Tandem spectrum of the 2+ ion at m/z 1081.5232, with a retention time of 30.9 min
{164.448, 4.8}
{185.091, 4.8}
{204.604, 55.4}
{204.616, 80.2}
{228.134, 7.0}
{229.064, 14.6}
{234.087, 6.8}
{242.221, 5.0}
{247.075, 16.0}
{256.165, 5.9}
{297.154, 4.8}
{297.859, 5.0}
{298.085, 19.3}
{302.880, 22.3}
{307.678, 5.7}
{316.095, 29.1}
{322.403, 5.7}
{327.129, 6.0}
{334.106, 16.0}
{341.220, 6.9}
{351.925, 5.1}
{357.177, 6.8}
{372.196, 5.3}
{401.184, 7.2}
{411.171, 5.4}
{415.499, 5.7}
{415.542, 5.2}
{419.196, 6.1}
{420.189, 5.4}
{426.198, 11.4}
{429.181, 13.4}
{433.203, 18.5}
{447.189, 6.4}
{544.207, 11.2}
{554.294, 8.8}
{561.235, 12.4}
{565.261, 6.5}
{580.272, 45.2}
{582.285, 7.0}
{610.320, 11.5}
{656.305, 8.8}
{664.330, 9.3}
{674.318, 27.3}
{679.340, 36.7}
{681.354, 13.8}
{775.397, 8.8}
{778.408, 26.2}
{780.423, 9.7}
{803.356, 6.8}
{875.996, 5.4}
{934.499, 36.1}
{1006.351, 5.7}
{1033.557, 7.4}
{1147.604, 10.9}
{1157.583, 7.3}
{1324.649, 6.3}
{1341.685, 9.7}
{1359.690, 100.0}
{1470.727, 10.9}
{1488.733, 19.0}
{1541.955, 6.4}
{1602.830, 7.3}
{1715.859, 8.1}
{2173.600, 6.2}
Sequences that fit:
1) (ac)-GM(ox)SLNLEPDNVGVVVFGNDK - 85%
Molecular formula: C93H148N24O33S | Monoisotopic mass: 2161.0361 Da | Mass error: -2.0 ppm | Explained intensity: 60% | Cleavages seen: 12 of 19 | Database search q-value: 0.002 | Protein match: ATP synthase F(1) complex subunit alpha, mitochondrial (Atp5f1a, Q03265) | Location: 104-123 | Protein's organism: Mus musculus | Residues the ladder does not order: G1-M2, P8-D9, N10-V11, G12-V13, G17-K20
Peak labels: int(LN) at 228.13 | b_2-18 at 229.06 | b_2 at 247.08 | int(VGV) at 256.17 | b_3-18 at 316.10 | int(PDN) at 327.13 | b_3 at 334.11 | int(LNL) at 341.22 | int(NLE) at 357.18 | a_4 at 419.20 | int(PDNV) at 426.20 | b_4-18 at 429.18 | y_4 at 433.20 | b_4 at 447.19 | b_5-17 at 544.21 | b_5 at 561.24 | y_5 at 580.27 | int(PDNVGV) at 582.29 | b_6-64 at 610.32 | b_6-18 at 656.31 | b_6 at 674.32 | y_6 at 679.34 | y_7 at 778.41 | b_7 at 803.36 | y_9 at 934.50 | y_11 at 1147.60 | y_13-18 at 1341.69 | y_13 at 1359.69 | y_14-18 at 1470.73 | y_14 at 1488.73 | y_16 at 1715.86

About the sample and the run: The analysed material came from Mus musculus. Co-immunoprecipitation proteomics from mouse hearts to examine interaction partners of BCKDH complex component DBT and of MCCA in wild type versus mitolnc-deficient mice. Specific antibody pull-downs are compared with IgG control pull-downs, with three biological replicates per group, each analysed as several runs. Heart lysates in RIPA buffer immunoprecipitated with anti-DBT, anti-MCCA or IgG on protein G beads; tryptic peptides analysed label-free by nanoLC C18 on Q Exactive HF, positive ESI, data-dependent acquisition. Conditions of this sample: genotype: wild type; treatment: IgG control pull-down. Digestion enzyme: trypsin. The spectra were recorded with HCD fragmentation.